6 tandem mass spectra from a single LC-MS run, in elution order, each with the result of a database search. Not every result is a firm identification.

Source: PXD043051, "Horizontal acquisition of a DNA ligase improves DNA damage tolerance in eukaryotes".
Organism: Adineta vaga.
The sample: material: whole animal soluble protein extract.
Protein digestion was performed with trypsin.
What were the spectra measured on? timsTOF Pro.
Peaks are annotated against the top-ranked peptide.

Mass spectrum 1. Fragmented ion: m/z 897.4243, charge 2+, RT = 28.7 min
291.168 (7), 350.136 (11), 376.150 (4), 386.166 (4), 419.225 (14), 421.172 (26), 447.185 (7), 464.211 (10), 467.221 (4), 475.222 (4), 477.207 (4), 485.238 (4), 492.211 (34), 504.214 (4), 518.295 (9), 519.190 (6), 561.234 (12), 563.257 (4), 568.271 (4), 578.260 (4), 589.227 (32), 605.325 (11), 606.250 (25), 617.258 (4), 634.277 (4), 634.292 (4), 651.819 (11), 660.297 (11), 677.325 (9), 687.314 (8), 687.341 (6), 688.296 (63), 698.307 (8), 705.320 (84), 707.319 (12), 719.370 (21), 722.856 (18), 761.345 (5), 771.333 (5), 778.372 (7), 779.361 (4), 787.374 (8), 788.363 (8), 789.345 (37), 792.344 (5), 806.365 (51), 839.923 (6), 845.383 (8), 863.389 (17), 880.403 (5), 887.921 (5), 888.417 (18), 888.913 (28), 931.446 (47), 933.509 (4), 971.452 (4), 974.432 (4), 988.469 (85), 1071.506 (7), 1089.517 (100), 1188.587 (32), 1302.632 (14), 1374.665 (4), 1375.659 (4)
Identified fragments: y3 at 291.17, b3 at 350.14, internal EAAN at 386.17, y4 at 419.23, b4 at 421.17, a5 at 464.21, b5 at 492.21, y5 at 518.30, a6 at 578.26, b6-NH3 at 589.23, y6 at 605.33, b6 at 606.25, y14(2+) at 651.82, a7 at 677.33, b7-H2O at 687.31, y15(2+) at 687.34, b7-NH3 at 688.30, b7 at 705.32, y8 at 719.37, y16(2+) at 722.86, y17-H2O(2+) at 778.37, y17(2+) at 787.37, b8-H2O at 788.36, b8-NH3 at 789.35, b8 at 806.37, b9-H2O at 845.38, b9 at 863.39, precursor-H2O(2+) at 888.42, precursor-NH3(2+) at 888.91, y10 at 931.45, y11-NH3 at 971.45, y11 at 988.47, y12-H2O at 1071.51, y12 at 1089.52, y13 at 1188.59, y14 at 1302.63
What it could be:
* GYEAANVTGPN(deam)GGSVQGSK (98%)
Mass error: +6.3 ppm
Bonds covered: 13 of 18
Source protein: CSD domain-containing protein (BJG266_LOCUS43721, A0A819RU58)

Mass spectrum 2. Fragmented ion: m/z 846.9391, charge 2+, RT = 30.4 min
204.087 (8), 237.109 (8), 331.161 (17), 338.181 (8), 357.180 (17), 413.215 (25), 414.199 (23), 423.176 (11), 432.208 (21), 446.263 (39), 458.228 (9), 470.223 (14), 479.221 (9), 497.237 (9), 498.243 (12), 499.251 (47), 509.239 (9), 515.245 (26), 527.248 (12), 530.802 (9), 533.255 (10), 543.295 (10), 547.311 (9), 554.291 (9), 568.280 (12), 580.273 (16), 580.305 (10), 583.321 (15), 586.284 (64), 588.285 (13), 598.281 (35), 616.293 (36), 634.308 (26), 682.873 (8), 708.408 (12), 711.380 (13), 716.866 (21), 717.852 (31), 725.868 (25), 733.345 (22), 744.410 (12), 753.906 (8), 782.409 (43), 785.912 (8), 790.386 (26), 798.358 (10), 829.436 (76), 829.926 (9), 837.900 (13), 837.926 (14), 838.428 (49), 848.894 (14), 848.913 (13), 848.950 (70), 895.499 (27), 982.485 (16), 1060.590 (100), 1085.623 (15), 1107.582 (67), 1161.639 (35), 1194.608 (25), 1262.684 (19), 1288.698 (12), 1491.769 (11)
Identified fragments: y3 at 413.22, b4 at 499.25, y10(2+) at 554.29, b5-H2O at 568.28, y5 at 583.32, b5 at 586.28, y6 at 711.38, y13-H2O(2+) at 716.87, y13(2+) at 725.87, y7 at 782.41, y14(2+) at 790.39, b7 at 798.36, precursor-H2O(2+) at 837.93, precursor-NH3(2+) at 838.43, y8 at 895.50, b9 at 982.49, y10 at 1107.58, y11 at 1194.61
What it could be:
* IEQQSPDIAQAVHEK (50%)
* LEQQSPDIAQAVHEK (50%)
Leucine and isoleucine cannot be told apart here.

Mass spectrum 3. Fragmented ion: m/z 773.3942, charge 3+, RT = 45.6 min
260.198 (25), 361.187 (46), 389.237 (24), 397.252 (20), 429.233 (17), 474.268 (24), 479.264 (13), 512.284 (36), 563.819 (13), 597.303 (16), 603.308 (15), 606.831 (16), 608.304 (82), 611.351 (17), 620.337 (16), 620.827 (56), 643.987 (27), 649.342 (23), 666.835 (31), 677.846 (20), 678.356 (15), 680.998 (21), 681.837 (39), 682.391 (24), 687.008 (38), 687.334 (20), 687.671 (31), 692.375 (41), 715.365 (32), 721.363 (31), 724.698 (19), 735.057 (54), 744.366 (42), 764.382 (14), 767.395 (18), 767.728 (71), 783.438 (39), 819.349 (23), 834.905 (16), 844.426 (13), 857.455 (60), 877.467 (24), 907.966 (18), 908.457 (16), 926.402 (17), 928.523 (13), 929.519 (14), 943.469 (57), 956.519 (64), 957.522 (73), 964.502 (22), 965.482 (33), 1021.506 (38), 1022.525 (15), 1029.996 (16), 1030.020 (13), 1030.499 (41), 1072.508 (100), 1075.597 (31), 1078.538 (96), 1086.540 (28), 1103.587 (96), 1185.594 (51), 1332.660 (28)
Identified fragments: nothing assigned
What it could be: no confident match

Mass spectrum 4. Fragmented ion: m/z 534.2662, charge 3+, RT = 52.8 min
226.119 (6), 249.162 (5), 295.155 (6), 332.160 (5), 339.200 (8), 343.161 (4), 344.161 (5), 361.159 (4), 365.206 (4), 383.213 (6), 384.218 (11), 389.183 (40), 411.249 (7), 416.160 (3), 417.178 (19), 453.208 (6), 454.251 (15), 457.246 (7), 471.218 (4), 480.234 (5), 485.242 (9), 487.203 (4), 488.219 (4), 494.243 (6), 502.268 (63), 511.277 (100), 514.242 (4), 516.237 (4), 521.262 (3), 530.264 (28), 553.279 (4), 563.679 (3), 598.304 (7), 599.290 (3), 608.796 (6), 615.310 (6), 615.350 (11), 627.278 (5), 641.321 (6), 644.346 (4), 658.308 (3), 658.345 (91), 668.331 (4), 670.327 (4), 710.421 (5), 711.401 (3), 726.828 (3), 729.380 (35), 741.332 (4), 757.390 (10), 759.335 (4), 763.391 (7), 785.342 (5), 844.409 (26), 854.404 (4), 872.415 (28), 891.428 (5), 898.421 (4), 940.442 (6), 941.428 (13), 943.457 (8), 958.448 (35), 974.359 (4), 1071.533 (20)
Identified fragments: y2-NH3 at 295.16, internal IND at 343.16, y3-H2O at 365.21, y3 at 383.21, internal GD(-h2o)VY at 417.18, y4 at 454.25, y9-NH3(2+) at 471.22, y5-NH3 at 494.24, a5 at 502.27, y5 at 511.28, b5 at 530.26, y11-H2O(2+) at 608.80, y6-NH3 at 641.32, y6 at 658.35, y7 at 729.38, b7 at 757.39, y8 at 844.41, b8-H2O at 854.40, b8 at 872.42, y9-H2O at 940.44, y9-NH3 at 941.43, b9 at 943.46, y9 at 958.45, y10 at 1071.53
What it could be:
* LGD(-h2o)VYINDAFGAAHR (65%)

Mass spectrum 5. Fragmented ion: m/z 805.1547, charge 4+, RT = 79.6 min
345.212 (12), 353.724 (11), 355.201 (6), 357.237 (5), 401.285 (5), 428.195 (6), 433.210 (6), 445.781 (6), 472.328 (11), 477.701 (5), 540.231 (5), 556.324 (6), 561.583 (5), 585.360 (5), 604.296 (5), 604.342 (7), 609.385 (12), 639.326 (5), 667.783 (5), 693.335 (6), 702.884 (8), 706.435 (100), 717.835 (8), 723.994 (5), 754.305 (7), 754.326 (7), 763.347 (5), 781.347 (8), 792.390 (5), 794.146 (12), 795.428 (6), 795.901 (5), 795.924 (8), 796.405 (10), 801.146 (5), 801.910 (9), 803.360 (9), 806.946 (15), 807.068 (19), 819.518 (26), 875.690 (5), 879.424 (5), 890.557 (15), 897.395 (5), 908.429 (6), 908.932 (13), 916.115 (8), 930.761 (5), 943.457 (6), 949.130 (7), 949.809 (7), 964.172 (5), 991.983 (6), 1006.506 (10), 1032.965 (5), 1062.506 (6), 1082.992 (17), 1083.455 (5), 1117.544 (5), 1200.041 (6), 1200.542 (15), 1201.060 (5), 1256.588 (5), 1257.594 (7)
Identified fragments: y6-NH3(2+) at 345.21, y6(2+) at 353.72, b4-H2O at 355.20, y3 at 401.29, y8(2+) at 445.78, y4 at 472.33, b6 at 585.36, y5 at 609.39, y6 at 706.44, b16(2+) at 803.36, y14(2+) at 806.95, y7 at 819.52, y8 at 890.56, b18(2+) at 908.43, b18(2+) isotope at 908.93, y25(3+) at 916.12, y26(3+) at 949.13, b21(2+) at 1082.99, b23(2+) at 1200.04, b23(2+) isotope at 1200.54, b24(2+) at 1256.59
What it could be:
* TTGIVLDSGDGVTHDVPIYEGYALPHAILR with a potassium ion in place of a proton (+37.956 Da) (unlocalised) (40%)

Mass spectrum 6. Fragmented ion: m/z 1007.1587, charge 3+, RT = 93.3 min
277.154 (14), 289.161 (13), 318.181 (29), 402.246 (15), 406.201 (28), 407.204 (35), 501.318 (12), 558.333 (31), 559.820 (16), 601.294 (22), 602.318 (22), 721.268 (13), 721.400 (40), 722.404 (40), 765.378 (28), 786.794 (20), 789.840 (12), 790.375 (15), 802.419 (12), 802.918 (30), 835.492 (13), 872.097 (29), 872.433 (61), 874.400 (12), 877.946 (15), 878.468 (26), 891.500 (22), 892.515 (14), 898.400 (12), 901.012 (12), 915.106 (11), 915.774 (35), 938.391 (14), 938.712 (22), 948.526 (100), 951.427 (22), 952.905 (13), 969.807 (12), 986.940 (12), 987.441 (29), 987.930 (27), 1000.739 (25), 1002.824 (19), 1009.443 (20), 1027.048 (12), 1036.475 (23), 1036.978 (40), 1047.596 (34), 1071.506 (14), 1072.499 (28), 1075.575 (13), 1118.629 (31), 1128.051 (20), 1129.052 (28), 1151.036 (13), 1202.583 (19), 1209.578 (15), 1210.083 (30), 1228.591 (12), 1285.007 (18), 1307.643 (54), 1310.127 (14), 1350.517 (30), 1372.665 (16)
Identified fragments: nothing assigned
What it could be: unknown